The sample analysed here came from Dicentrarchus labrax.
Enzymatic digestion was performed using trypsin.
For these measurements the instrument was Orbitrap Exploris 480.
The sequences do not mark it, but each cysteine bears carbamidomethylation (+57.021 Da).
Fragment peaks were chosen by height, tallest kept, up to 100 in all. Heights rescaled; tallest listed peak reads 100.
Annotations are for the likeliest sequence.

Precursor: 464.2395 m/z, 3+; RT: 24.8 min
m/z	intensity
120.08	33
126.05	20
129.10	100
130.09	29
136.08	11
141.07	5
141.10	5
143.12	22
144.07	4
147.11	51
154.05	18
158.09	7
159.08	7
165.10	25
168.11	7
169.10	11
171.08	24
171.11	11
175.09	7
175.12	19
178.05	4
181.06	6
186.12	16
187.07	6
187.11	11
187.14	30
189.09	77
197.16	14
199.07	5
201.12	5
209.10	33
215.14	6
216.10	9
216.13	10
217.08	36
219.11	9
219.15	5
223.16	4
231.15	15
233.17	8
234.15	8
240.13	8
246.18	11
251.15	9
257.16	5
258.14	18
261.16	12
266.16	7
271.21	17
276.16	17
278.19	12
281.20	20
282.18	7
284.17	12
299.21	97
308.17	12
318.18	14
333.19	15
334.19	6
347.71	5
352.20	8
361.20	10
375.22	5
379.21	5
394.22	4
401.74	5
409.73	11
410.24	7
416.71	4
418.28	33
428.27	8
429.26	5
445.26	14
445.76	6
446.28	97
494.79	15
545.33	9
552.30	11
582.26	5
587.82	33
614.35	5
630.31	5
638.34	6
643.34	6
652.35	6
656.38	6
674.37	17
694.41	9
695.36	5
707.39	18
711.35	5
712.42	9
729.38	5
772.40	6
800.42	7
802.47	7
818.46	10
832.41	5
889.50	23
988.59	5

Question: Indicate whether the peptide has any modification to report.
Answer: No modification to report.

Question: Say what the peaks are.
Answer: 147.11 [y1 +K] | 276.16 [y2 +E] | 375.22 [y3 +V] | 545.33 [y5 +VA] | 674.37 [y6 +E] | 802.47 [y7 +K] | 401.74 [y7^2] | 889.50 [y8 +S] | 494.79 [y9^2 +V] | 552.30 [y10^2 +D] | 587.82 [y11^2 +A] | 217.08 [b2 +SE] | 129.10 [y1-18] | 130.09 [y1-17] | 258.14 [y2-18] | 199.07 [b2-18] | 189.09 [a2]

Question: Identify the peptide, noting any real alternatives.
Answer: SEADVSKEVAVEK
Estimated confidence: firm, 99%

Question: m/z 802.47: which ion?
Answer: Peak m/z 802.47 -> y7: the last 7 residues (KEVAVEK), charge 1+.

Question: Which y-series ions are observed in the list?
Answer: y1, y2, y3, y5, y6, y7, y8, y9, y10 and y11.